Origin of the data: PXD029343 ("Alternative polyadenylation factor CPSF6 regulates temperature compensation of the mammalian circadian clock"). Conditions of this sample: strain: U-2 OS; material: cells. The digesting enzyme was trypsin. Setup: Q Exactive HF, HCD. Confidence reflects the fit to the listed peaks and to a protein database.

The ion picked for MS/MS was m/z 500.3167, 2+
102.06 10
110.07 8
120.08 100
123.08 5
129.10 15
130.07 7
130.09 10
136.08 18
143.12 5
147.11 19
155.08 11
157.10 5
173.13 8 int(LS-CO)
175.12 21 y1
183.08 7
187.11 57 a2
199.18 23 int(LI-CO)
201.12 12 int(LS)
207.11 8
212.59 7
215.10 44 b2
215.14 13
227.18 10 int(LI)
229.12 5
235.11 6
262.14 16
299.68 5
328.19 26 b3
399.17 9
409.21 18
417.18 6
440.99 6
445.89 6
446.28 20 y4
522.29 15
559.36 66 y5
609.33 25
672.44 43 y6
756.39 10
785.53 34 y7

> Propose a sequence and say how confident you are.
DVLILSALR 99%